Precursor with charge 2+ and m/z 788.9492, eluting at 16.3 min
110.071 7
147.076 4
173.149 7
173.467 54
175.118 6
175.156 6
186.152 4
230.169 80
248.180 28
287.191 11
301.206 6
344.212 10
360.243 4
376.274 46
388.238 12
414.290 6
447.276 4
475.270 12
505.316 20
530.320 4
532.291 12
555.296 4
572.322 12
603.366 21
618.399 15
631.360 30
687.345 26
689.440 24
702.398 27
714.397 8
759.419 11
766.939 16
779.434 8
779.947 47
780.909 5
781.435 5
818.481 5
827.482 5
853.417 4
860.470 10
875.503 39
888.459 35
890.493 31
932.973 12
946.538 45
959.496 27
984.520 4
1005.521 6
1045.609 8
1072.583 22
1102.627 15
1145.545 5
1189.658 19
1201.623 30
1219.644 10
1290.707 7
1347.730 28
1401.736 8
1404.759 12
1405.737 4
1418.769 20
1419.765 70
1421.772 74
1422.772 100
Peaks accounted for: 376.27 -> y1 +K[+229.1629] | 505.32 -> y2 +E | 618.40 -> y3 +L | 689.44 -> y4 +A | 818.48 -> y5 +E | 875.50 -> y6 +G | 946.54 -> y7 +A | 1045.61 -> y8 +V | 1102.63 -> y9 +G | 1189.66 -> y10 +S | 1290.71 -> y11 +T | 287.19 -> b1 +[+229.1629]-G | 388.24 -> b2 +T | 475.27 -> b3 +S | 532.29 -> b4 +G | 631.36 -> b5 +V | 702.40 -> b6 +A | 759.42 -> b7 +G | 888.46 -> b8 +E | 959.50 -> b9 +A | 1072.58 -> b10 +L | 1201.62 -> b11 +E | 360.24 -> a2 | 447.28 -> a3 | 603.37 -> a5 | 860.47 -> a8 | 779.95 -> parent-H2O(2+) | 230.17 -> cleaved tag
Best candidate: [+229.1629]-GTSGVAGEALEK[+229.1629] (prob. 99%)
Mods: a TMT 6/10/11-plex tag on the N-terminus and a TMT 6/10/11-plex tag on K12 | Theoretical neutral mass: 1575.8874 Da | Mass error: -2.2 ppm | Protein: Thioredoxin-like fold domain-containing protein (CTHT_0051560, G0SDF1) | Order not shown by the fragments: none

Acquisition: Organism: Thermochaetoides thermophila. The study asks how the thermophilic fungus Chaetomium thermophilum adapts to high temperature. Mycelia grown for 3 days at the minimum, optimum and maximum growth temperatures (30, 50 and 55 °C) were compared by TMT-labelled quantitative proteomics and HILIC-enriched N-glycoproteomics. Recorded for this sample: strain: CGMCC 3.17990; material: mycelium; medium: CCM medium; time: 3 days growth; temperature: 30, 50 and 55 °C mixed in one TMT set; fraction: 10. Proteins were digested with trypsin. These are HCD spectra acquired on Q Exactive Plus.